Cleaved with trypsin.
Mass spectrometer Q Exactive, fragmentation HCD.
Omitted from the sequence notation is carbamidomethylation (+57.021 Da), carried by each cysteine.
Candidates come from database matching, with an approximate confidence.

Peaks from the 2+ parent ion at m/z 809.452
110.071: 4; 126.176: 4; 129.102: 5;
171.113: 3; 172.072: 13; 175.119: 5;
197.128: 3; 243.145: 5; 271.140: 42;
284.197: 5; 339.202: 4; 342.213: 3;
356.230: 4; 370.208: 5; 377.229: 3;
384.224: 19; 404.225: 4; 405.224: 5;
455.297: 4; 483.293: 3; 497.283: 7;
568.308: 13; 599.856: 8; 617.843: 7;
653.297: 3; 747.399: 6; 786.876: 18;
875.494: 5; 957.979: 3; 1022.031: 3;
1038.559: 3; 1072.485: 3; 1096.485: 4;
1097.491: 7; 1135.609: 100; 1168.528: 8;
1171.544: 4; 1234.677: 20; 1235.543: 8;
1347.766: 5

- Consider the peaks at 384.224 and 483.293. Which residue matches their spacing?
  The observed gap, 99.069, agrees with the residue mass of valine (V), 99.068.

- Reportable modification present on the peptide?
  No, none.

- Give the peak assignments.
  [(172.072, "b2"), (175.119, "y1"), (197.128, "VP internal"), (243.145, "a3"), (271.140, "b3"), (356.230, "a4"), (384.224, "b4"), (404.225, "y4"), (455.297, "a5"), (483.293, "b5"), (568.308, "y10^2"), (617.843, "y11^2"), (747.399, "y7"), (875.494, "y8"), (1038.559, "y9"), (1135.609, "y10"), (1234.677, "y11"), (1347.766, "y12")]

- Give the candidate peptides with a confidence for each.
  GNVIVPYKTIEGTAR, probability 99%

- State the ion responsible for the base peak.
  Peak m/z 1135.609 -> y10: the last 10 residues (PYKTIEGTAR), charge 1+.

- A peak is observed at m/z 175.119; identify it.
  That peak, m/z 175.119, is y1: the last residue (R), charge 1+.